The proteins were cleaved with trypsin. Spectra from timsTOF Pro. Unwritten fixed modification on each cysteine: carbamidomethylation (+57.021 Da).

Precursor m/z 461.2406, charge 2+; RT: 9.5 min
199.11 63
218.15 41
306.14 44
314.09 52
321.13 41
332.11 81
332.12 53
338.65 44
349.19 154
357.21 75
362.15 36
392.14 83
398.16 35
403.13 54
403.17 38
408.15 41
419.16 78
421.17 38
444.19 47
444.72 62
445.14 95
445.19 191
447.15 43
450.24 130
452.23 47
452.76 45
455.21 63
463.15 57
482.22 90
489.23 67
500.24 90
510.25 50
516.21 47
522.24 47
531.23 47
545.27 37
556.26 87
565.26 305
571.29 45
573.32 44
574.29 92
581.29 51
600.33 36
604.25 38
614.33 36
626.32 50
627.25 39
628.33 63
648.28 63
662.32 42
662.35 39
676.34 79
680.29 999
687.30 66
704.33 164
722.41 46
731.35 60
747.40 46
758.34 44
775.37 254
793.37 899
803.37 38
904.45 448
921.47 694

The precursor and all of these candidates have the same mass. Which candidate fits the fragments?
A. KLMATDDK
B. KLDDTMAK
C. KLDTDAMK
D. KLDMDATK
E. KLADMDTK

B, sequence KLDDTMAK.

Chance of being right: 99%
Fragment ions: y_2 at 218.15; int DDT at 332.11; y_3 at 349.19; b_3 at 357.21; int DTMA at 419.16; int LDDT at 445.19; y_4 at 450.24; parent-18^2 at 452.23; b_4-17 at 455.21; b_5-17 at 556.26; y_5 at 565.26; a_6 at 676.34; y_6 at 680.29; b_6-17 at 687.30; b_6 at 704.33; b_7-17 at 758.34; b_7 at 775.37; y_7 at 793.37; parent at 921.47